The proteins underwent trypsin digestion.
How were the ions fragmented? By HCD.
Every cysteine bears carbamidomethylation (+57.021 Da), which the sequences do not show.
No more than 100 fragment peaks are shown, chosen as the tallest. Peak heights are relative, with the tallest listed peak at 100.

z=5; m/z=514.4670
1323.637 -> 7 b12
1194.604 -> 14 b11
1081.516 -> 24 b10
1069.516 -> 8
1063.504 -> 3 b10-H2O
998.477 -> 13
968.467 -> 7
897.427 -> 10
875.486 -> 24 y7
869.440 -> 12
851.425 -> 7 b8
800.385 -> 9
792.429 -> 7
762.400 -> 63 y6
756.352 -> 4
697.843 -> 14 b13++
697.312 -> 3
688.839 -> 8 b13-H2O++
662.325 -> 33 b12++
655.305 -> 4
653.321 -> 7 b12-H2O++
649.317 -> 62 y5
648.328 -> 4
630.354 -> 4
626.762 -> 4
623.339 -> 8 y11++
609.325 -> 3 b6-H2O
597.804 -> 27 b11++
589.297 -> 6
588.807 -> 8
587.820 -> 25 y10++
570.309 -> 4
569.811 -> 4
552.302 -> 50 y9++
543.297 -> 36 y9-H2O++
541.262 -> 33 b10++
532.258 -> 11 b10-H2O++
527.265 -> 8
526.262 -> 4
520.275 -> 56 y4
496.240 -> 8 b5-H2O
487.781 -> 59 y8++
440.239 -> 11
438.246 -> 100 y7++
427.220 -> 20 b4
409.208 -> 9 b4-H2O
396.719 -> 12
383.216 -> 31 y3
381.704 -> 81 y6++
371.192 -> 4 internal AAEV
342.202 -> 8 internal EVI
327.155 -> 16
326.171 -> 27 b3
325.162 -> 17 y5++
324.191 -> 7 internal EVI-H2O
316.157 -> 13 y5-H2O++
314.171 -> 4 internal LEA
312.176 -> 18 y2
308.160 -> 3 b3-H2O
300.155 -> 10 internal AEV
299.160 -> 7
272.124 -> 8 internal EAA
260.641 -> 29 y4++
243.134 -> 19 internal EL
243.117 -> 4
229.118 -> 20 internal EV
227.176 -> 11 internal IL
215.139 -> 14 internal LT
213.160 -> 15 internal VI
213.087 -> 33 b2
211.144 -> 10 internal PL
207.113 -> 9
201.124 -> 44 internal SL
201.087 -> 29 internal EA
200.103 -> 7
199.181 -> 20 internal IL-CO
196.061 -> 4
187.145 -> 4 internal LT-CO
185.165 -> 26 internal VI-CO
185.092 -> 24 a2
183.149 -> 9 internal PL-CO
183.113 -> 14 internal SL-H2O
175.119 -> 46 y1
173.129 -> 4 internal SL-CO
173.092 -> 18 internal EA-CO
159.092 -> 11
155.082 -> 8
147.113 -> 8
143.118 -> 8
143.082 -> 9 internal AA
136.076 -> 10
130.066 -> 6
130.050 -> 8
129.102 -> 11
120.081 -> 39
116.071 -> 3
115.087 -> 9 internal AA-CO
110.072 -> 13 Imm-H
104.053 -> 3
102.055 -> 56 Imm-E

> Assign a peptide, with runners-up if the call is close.
#1 DPLTSLSHTELEAAEVILEHAHR | 99%

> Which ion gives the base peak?
m/z 438.246, ion y7++, the last 7 residues (ILEHAHR), charge 2+.

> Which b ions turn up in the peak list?
b2, b3, b4, b8, b10, b11, b12 and b13.